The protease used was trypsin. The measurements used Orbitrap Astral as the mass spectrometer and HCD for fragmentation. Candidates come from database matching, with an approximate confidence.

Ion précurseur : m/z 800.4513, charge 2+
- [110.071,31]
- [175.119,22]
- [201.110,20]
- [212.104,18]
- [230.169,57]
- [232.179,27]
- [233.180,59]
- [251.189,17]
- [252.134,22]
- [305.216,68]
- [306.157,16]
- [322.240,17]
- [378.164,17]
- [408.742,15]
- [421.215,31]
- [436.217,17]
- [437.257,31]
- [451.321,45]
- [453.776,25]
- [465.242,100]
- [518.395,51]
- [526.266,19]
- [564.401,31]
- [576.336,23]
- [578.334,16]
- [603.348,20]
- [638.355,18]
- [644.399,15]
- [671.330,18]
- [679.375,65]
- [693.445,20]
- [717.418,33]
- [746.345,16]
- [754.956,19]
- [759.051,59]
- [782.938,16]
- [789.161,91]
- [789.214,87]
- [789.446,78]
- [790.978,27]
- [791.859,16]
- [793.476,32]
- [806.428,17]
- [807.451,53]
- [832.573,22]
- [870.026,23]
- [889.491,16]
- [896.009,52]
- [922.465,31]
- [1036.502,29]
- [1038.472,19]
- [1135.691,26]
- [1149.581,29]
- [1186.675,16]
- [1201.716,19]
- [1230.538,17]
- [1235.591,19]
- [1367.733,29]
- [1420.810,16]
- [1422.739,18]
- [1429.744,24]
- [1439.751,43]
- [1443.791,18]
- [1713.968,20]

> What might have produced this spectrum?
* [TMTpro]-C[Carbamidomethyl]LTQNDLK[TMTpro], probability 99%

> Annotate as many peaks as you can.
451.32 is y1 +K[TMTpro], 564.40 is y2 +L, 793.48 is y4 +ND, 465.24 is b1 +[TMTpro]-C[Carbamidomethyl], 578.33 is b2 +L, 679.38 is b3 +T, 807.45 is b4 +Q, 1036.50 is b6 +ND, 1149.58 is b7 +L, 437.26 is a1, 305.22 is whole tag

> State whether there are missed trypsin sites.
Count: 0.

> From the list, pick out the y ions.
y1, y2 and y4.

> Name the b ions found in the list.
b1, b2, b3, b4, b6 and b7.

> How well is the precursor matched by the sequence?
Using the theoretical m/z of 800.4546, one obtains an error of -4.2 ppm.